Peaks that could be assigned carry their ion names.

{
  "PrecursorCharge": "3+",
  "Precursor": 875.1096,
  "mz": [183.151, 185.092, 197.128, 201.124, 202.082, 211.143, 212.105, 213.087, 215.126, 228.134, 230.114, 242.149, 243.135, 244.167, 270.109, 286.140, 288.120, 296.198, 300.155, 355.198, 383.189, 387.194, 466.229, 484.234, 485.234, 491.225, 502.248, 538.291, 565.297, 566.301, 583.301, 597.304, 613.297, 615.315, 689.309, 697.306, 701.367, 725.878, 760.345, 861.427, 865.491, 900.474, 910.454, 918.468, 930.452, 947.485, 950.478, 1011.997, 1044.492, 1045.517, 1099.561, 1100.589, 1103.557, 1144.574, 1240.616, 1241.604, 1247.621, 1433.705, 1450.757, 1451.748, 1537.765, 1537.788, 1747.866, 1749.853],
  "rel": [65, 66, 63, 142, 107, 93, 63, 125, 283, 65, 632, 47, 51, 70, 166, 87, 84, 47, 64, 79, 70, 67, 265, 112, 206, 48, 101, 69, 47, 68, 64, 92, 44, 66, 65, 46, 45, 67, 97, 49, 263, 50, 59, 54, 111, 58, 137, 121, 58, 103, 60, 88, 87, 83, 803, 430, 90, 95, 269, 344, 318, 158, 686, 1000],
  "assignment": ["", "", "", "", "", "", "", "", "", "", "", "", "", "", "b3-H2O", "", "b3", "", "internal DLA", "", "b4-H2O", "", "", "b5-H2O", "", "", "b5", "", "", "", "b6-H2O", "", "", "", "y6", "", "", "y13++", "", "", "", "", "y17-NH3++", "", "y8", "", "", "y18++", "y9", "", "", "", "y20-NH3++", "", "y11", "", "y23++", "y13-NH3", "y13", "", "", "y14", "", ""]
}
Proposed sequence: EGTLTVWDLASPLPVNQLTC[+57.0215]HSGK
Confidence in the match: highly likely, 90%
Modified residues: carbamidomethylation on C20
Molecular formula: C115H183N31O37S
Calculated mass: 2622.3112 Da
Precursor mass error: -1.6 ppm
Bonds covered: 10 of 23
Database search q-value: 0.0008
Protein: Neutral sphingomyelinase (N-SMase) activation-associated factor (nsmaf, F1QZ06)
Observed mass: 2622.307 Da
Residues the ladder does not order: G2-T3, L4-T5, W7-A10, P12-L13, P14-V15, Q17-L18, T19-K24

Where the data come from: The sample was sourced from Danio rerio. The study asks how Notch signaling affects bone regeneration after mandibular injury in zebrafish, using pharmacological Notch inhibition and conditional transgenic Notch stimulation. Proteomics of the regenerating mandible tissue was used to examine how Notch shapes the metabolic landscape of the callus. Sample conditions: material: regenerating mandible tissue. Peptides were generated by digestion with trypsin. MS instrument: Q Exactive HF. Fragment peaks have been charge-reduced to 1+ wherever their charge could be determined.